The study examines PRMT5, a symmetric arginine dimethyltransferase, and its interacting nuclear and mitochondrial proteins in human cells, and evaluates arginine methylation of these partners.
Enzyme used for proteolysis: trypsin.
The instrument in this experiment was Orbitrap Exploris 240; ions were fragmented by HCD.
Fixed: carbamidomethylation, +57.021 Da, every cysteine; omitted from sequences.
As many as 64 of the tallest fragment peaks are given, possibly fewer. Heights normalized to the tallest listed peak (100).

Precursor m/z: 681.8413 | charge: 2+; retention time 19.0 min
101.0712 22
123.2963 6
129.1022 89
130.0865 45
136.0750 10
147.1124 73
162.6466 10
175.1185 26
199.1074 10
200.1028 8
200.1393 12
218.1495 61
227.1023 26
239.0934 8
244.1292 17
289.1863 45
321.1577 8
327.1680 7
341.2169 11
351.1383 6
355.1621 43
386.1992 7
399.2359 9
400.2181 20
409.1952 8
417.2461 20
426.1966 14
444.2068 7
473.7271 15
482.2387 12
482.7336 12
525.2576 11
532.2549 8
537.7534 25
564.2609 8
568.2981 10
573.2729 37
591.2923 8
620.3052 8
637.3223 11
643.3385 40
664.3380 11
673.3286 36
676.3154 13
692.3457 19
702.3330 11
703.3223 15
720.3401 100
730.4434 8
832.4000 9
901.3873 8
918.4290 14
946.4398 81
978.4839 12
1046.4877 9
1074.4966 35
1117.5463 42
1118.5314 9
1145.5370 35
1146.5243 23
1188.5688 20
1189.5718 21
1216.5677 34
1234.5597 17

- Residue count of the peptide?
  A total of 12 residues.

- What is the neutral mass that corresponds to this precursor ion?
  1361.668 Da, obtained as 2 × (m/z − 1.00728).

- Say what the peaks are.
  - 147.1124: y(1) +K
- 218.1495: y(2) +A
- 289.1863: y(3) +A
- 417.2461: y(4) +Q
- 643.3385: y(6) +PE
- 978.4839: y(9) +FST
- 532.2549: b(4)
- 720.3401: b(6) +ST
- 409.1952: b(7)^2 +P
- 946.4398: b(8) +E
- 473.7271: b(8)^2
- 1074.4966: b(9) +Q
- 537.7534: b(9)^2
- 1145.5370: b(10) +A
- 573.2729: b(10)^2
- 1216.5677: b(11) +A
- 129.1022: y(1)-H2O
- 130.0865: y(1)-NH3
- 200.1393: y(2)-H2O
- 399.2359: y(4)-H2O
- 400.2181: y(4)-NH3
- 1117.5463: y(10)-NH3
- 702.3330: b(6)-H2O
- 703.3223: b(6)-NH3
- 564.2609: b(10)-H2O^2
- 692.3457: a(6)
- 1188.5688: a(11)
- 673.3286: precursor-NH3^2
- 199.1074: internal TP
- 200.1028: internal QA
- 227.1023: internal PE
- 355.1621: internal PEQ
- 426.1966: internal PEQA
- 101.0712: imm(Q)
- 1189.5718: a(11) isotope

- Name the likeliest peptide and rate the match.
  NNRFSTPEQAAK, 99%

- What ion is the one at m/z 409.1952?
  That's b(7)^2 at m/z 409.1952, in other words the first 7 residues (NNRFSTP), charge 2+.

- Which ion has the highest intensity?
  The ion observed at m/z 720.3401 is b(6). It represents the first 6 residues (NNRFST), charge 1+.